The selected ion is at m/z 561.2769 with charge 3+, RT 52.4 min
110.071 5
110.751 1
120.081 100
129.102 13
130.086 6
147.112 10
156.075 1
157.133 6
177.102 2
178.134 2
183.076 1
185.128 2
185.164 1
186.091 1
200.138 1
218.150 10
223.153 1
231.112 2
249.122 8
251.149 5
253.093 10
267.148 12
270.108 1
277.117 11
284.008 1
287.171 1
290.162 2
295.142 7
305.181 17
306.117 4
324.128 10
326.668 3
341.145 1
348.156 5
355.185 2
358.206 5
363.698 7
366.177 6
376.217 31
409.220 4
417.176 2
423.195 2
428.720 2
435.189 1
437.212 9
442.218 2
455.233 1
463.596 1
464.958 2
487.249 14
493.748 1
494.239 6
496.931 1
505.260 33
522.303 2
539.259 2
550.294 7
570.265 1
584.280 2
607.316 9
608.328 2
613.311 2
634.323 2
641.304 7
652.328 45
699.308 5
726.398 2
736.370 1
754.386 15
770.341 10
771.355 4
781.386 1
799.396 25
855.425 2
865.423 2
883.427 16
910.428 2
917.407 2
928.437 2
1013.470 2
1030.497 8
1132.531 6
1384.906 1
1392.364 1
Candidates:
1) LADHLGFEFFEASAK (99%)
Formula: C79H112N18O23; Calculated monoisotopic mass: 1680.8148 Da; Backbone bonds with an ion: 12 of 14; Source protein: Ras-related protein Rab-3A (RAB3A, P20336); Location: 153-167; Organism: Homo sapiens; Neutral mass: 1680.809 Da
Fragment assignments:
110.071 immonium H
120.081 immonium F
129.102 y1-H2O
130.086 y1-NH3
147.112 y1
157.133 a2
185.128 b2
200.138 y2-H2O
218.150 y2
223.153 int. HL-CO
249.122 int. FE-CO
251.149 int. HL
253.093 int. DH
267.148 int. FF-CO
277.117 int. FE
287.171 y3-H2O
295.142 int. FF
305.181 y3
324.128 int. ADH
326.668 y6++
348.156 int. FEA
358.206 y4-H2O
366.177 int. DHL
376.217 y4
409.220 a4
423.195 int. DHLG
435.189 int. FEAS
437.212 b4
442.218 b8++
487.249 y5-H2O
505.260 y5
522.303 a5
550.294 b5
607.316 b6
634.323 y6-H2O
652.328 y6
736.370 b7-H2O
754.386 b7
781.386 y7-H2O
799.396 y7
865.423 b8-H2O
883.427 b8
910.428 y8-H2O
928.437 y8
1030.497 b9
1132.531 y10

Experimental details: organism=Homo sapiens. Acquired with HCD fragmentation.